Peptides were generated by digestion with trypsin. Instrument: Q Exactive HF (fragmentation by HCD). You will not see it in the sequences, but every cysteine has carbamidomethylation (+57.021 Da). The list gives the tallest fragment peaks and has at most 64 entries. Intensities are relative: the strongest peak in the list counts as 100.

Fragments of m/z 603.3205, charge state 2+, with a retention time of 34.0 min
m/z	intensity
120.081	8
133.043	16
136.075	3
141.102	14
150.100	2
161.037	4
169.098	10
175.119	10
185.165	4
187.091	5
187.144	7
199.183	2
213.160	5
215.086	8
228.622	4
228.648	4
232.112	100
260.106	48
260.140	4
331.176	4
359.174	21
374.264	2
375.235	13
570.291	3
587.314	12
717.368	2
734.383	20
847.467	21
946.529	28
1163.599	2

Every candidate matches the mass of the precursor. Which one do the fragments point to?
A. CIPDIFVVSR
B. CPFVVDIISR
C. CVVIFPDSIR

Candidate C: CVVIFPDSIR. The counts of b and y ions that match are 1 for A, 2 for B and 8 for C.

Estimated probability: 99%
Ions assigned:
y1 175.119
y3 375.235
y5 587.314
y6 734.383
y7 847.467
y8 946.529
b2 260.106
b3 359.174
y5-NH3 570.291
a1 133.043
a2 232.112
a3 331.176
VI-CO internal 185.165
VI internal 213.160
imm(F) 120.081